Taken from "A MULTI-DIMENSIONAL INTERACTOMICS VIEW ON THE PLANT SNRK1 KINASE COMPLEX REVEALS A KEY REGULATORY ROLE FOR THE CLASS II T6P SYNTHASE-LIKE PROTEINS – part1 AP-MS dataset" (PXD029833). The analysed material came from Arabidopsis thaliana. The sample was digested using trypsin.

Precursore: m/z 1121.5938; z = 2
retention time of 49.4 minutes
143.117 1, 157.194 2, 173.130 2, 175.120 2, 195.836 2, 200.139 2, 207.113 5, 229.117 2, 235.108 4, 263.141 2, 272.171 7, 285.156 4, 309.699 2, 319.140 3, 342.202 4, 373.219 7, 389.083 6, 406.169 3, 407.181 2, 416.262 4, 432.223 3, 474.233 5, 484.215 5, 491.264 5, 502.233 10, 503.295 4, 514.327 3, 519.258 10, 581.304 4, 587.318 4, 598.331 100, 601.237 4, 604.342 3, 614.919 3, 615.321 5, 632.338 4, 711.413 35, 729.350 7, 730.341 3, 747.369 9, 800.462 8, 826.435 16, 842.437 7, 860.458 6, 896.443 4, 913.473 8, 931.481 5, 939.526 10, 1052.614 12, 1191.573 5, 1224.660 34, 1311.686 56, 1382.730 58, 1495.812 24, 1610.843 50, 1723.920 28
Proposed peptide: SFGNLLDLASGDLLDIPQTPR
Chance of being right: 0.99
Could also be: -
Modified residues: none
Molecular formula: C99H160N26O33
Calculated mass: 2241.1641 Da
Bond coverage: 16 of 20
Observed mass: 2241.173 Da
Order not fixed by the main ion series: S1-F2, G3-N4, G11-D12, P17-Q18
Ion assignments: y1 at 175.120 | a2 at 207.113 | int LD at 229.117 | b2 at 235.108 | y2 at 272.171 | int GNL at 285.156 | int FGN at 319.140 | int LLD at 342.202 | y3 at 373.219 | b4 at 406.169 | int FGNL at 432.223 | a5 at 491.264 | b5-NH3 at 502.233 | b5 at 519.258 | y5-NH3 at 581.304 | y5 at 598.331 | a6 at 604.342 | b6-NH3 at 615.321 | b6 at 632.338 | y6 at 711.413 | b7-H2O at 729.350 | b7-NH3 at 730.341 | b7 at 747.369 | y7 at 826.435 | b8-H2O at 842.437 | b8 at 860.458 | b9-H2O at 913.473 | b9 at 931.481 | y8 at 939.526 | y9 at 1052.614 | y11 at 1224.660 | y12 at 1311.686 | y13 at 1382.730 | y14 at 1495.812 | y15 at 1610.843 | y16 at 1723.920